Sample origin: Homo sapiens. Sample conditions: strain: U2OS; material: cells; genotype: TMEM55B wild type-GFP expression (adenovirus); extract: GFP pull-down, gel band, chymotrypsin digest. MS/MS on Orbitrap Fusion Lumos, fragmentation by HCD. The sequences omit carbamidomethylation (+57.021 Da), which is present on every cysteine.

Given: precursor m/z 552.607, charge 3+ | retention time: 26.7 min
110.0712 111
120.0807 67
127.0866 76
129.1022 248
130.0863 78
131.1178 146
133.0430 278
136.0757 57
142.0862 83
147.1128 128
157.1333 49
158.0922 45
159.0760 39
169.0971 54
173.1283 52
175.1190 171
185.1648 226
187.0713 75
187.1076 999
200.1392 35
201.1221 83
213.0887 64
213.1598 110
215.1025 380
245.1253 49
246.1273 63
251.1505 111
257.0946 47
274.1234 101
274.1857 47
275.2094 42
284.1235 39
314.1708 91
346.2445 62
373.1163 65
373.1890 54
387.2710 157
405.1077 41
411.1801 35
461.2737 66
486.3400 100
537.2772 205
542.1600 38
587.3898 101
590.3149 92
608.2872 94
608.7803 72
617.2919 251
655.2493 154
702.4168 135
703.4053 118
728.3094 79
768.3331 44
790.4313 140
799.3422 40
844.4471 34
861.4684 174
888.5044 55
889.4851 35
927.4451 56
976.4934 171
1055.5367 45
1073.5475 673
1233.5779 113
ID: LHCEDIGEDTVLVR [0.99]
Mods: only the fixed ones | Chemical formula: C69H114N20O25S | Bonds covered: 10 of 13 | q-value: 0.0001 | Organism: Homo sapiens | Observed mass: 1654.799 Da | Order not shown by the fragments: L1-H2, E4-D5, G7-E8
Annotation:
110.0712 111 imm. H
120.0807 67 ?
127.0866 76 ?
129.1022 248 ?
130.0863 78 ?
131.1178 146 ?
133.0430 278 imm. C(cam)
136.0757 57 ?
142.0862 83 ?
147.1128 128 ?
157.1333 49 ?
158.0922 45 y1-NH3
159.0760 39 ?
169.0971 54 ?
173.1283 52 ?
175.1190 171 y1
185.1648 226 ?
187.0713 75 ?
187.1076 999 ?
200.1392 35 ?
201.1221 83 ?
213.0887 64 ?
213.1598 110 ?
215.1025 380 ?
245.1253 49 ?
246.1273 63 ?
251.1505 111 b2
257.0946 47 ?
274.1234 101 ?
274.1857 47 y2
275.2094 42 ?
284.1235 39 ?
314.1708 91 ?
346.2445 62 ?
373.1163 65 ?
373.1890 54 ?
387.2710 157 y3
405.1077 41 ?
411.1801 35 b3
461.2737 66 ?
486.3400 100 y4
537.2772 205 ?
542.1600 38 ?
587.3898 101 y5
590.3149 92 ?
608.2872 94 ?
608.7803 72 ?
617.2919 251 ?
655.2493 154 b5
702.4168 135 y6
703.4053 118 ?
728.3094 79 ?
768.3331 44 b6
790.4313 140 ?
799.3422 40 ?
844.4471 34 ?
861.4684 174 ?
888.5044 55 ?
889.4851 35 ?
927.4451 56 ?
976.4934 171 ?
1055.5367 45 ?
1073.5475 673 ?
1233.5779 113 ?